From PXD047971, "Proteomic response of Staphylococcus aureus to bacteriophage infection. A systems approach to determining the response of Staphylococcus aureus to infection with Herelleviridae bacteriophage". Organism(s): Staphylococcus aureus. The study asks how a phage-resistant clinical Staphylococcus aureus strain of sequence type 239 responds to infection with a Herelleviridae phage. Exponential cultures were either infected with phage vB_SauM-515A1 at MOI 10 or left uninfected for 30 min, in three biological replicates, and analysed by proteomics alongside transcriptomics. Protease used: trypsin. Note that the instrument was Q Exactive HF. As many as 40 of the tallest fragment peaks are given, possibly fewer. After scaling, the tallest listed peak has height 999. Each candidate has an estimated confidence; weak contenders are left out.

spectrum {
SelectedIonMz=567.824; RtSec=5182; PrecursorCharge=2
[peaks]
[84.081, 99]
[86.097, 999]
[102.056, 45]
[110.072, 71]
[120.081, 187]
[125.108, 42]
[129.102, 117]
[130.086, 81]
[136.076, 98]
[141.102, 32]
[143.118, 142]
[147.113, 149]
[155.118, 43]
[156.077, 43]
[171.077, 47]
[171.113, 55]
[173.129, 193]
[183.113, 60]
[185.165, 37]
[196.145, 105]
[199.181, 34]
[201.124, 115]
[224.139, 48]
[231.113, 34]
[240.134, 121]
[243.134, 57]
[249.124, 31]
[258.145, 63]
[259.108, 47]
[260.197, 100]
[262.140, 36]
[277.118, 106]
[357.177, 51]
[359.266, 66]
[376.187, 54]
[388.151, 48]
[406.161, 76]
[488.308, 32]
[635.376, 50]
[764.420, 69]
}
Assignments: 84.081 = Imm-K-NH3 | 86.097 = Imm-L/I | 102.056 = Imm-E | 120.081 = Imm-F | 129.102 = y1-H2O | 130.086 = y1-NH3 | 143.118 = int. GI-CO | 147.113 = y1 | 171.113 = int. GI | 173.129 = a2 | 183.113 = b2-H2O | 201.124 = b2 | 240.134 = b3-H2O | 243.134 = int. IE | 249.124 = int. EF-CO | 258.145 = b3 | 259.108 = int. EF-H2O | 260.197 = y2 | 277.118 = int. EF | 359.266 = y3 | 376.187 = int. FEV | 388.151 = int. EFE-H2O | 406.161 = int. EFE | 488.308 = y4 | 635.376 = y5 | 764.420 = y6
Proposed peptide: LSGIEFEVLK
Est. probability: 0.99
Matched intensity: 81%; Cleavages seen: 8 of 9; Organism: Staphylococcus aureus; Measured neutral mass: 1133.633 Da; Residues whose order the peaks leave open: L1-S2